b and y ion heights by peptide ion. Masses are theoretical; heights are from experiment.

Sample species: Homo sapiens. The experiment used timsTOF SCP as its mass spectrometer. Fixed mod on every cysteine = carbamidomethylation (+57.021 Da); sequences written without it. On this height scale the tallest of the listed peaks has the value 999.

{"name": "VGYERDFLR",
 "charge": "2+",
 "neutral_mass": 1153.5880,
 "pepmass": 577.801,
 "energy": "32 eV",
 "data": [[435.271, 446, "y3"], [550.298, 661, "y4"], [605.304, 367, "b5"], [720.331, 999, "b6"], [867.400, 597, "b7"], [980.484, 374, "b8"], [998.505, 474, "y7"], [1055.527, 834, "y8"]]}

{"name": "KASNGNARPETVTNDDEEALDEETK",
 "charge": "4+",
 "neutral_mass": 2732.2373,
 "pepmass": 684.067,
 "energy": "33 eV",
 "data": [[287.171, 999, "b3"], [506.246, 747, "y4"], [513.260, 939, "b10(2+)"], [621.273, 656, "y5"], [734.357, 525, "y6"], [896.470, 939, "b9"], [900.411, 959, "b17(2+)"], [934.436, 525, "y8"], [1063.479, 333, "y9"]]}

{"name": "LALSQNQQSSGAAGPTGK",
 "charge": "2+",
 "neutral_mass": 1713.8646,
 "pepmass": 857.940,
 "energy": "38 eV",
 "data": [[298.213, 508, "b3"], [305.182, 568, "y3"], [385.245, 662, "b4"], [402.235, 458, "y4"], [459.256, 839, "y5"], [513.303, 320, "b5"], [530.293, 999, "y6"], [601.330, 866, "y7"], [627.346, 696, "b6"], [658.352, 292, "y8"], [745.384, 784, "y9"], [755.405, 635, "b7"], [832.416, 524, "y10"], [883.463, 585, "b8"], [960.474, 536, "y11"], [970.495, 193, "b9"], [1088.533, 270, "y12"], [1114.549, 381, "b11"], [1185.586, 381, "b12"], [1202.576, 204, "y13"]]}

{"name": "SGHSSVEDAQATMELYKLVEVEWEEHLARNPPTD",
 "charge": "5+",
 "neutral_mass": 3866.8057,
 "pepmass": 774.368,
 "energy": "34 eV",
 "data": [[369.152, 82, "b4"], [429.198, 790, "y4"], [543.241, 82, "y5"], [684.295, 754, "b7"], [699.342, 272, "y6"], [732.847, 999, "y12(2+)"], [846.902, 881, "y14(2+)"], [870.359, 590, "b9"], [917.917, 618, "b17(2+)"], [974.459, 527, "b18(2+)"]]}

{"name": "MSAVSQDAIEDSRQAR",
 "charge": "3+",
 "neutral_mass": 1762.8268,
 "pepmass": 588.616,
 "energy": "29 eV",
 "data": [[290.117, 385, "b3"], [309.178, 839, "y5(2+)"], [476.217, 332, "b5"], [523.273, 823, "y9(2+)"], [580.786, 512, "y10(2+)"], [617.348, 279, "y5"], [644.816, 397, "y11(2+)"], [688.332, 471, "y12(2+)"], [737.866, 360, "y13(2+)"], [773.384, 450, "y14(2+)"], [816.900, 999, "y15(2+)"], [861.417, 184, "y7"]]}

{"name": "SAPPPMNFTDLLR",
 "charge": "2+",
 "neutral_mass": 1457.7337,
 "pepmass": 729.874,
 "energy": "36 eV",
 "data": [[256.129, 955, "b3"], [353.182, 508, "b4"], [401.287, 999, "y3"], [516.314, 692, "y4"], [617.362, 692, "y5"], [695.318, 315, "b7"], [764.430, 456, "y6"], [842.387, 508, "b8"], [878.473, 631, "y7"], [1009.514, 482, "y8"], [1106.566, 614, "y9"], [1203.619, 464, "y10"]]}

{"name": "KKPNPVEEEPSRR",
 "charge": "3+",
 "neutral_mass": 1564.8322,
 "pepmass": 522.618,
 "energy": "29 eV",
 "data": [[322.677, 634, "y5(2+)"], [461.753, 274, "b8(2+)"], [501.254, 525, "y8(2+)"], [515.305, 287, "y4"], [549.781, 647, "y9(2+)"], [606.802, 856, "y10(2+)"], [644.347, 374, "y5"], [655.328, 999, "y11(2+)"], [719.376, 443, "y12(2+)"], [773.390, 360, "y6"], [902.433, 52, "y7"]]}